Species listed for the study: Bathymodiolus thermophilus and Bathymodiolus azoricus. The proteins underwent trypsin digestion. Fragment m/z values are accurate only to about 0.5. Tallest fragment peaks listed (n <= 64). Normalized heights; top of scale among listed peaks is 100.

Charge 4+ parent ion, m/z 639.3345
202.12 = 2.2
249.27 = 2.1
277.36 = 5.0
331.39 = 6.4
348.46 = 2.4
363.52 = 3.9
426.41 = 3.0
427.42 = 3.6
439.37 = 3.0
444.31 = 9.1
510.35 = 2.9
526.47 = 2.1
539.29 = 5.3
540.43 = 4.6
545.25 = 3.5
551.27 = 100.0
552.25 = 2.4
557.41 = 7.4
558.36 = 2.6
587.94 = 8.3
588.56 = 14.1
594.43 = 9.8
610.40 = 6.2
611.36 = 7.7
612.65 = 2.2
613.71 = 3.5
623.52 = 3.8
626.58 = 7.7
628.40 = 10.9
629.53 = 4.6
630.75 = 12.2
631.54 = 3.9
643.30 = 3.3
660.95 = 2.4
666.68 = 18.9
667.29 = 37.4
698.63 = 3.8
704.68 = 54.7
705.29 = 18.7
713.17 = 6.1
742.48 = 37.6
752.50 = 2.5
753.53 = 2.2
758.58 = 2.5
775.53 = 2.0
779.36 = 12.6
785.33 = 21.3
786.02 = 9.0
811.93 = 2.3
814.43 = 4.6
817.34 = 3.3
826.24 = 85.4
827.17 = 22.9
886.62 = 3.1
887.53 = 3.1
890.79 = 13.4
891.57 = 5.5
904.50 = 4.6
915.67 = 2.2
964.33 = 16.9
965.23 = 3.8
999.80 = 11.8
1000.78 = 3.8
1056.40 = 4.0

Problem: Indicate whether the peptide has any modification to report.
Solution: Modifications to report: none.

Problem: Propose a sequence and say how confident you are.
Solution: NSELLAFEPESIRLDDGGLHTLK
Conf.: 0.99

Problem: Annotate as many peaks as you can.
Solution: b2 (202.12), b4 (444.31), y15+++ (551.27), b5 (557.41), b5 13C (558.36), y5-NH3 or y16+++ (594.43), b6-H2O (610.40), b6 (628.40), b6 13C (629.53), y19+++ (704.68), y13++ (713.17), y20+++ (742.48), b7 (775.53), y21+++ (785.33), y15++ (826.24), y16++ (890.79), b8 (904.50), b16++ (915.67), y17++ (964.33), y18++ (999.80)

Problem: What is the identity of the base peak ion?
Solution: The peak at m/z 551.27 belongs to y15+++, i.e. the last 15 residues (PESIRLDDGGLHTLK), charge 3+.

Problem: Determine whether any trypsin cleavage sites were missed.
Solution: Yes, 1; the enzyme did not cut after R13.